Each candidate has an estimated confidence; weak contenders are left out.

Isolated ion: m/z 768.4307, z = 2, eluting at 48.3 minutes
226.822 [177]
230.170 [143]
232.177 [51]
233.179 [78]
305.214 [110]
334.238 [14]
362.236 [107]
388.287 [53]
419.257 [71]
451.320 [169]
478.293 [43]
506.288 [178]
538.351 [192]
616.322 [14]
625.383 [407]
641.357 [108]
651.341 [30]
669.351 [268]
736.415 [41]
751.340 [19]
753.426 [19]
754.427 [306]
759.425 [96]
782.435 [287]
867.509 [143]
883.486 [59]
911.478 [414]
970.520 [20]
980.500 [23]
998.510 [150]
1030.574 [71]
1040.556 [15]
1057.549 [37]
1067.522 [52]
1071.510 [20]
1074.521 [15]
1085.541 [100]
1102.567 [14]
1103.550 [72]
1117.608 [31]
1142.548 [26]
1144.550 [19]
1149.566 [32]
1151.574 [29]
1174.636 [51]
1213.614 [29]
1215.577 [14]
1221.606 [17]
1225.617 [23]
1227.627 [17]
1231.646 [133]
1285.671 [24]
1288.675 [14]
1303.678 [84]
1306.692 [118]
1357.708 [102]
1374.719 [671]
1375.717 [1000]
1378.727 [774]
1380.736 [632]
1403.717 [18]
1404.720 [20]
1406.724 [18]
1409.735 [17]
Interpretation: [+304.2071]-GGSYLESSK[+304.2071]
ID confidence: 99%
Competing matches: none close
Formula: C55[13C]14H112N12[15N]4O22 | Theoretical neutral mass: 1534.8488 Da | Backbone bonds with an ion: 8 of 8 | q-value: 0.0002 | Protein's organism: Bdellovibrio bacteriovorus
Peak identities:
911.478 → b6
625.383 → y3
754.427 → y4
782.435 → b5
669.351 → b4
538.351 → y2
506.288 → b3
451.320 → y1
998.510 → b7
867.509 → y5
305.214 → whole tag
641.357 → a4
362.236 → b1
1085.541 → b8
759.425 → precursor-H2O²⁺
1030.574 → y6
419.257 → b2
883.486 → a6
1067.522 → b8-H2O
478.293 → a3
736.415 → y4-H2O
1057.549 → a8
1117.608 → y7
651.341 → b4-H2O
980.500 → b7-H2O
970.520 → a7
334.238 → a1

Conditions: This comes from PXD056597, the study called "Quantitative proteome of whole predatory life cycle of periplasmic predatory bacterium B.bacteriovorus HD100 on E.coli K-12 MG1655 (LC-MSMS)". Sample origin: Bdellovibrio bacteriovorus HD100. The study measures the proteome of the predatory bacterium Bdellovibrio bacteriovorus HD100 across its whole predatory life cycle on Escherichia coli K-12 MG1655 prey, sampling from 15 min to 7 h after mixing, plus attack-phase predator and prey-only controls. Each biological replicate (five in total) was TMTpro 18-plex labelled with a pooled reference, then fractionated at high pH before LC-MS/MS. Proteins were digested with trypsin. Measured on Orbitrap Fusion Lumos.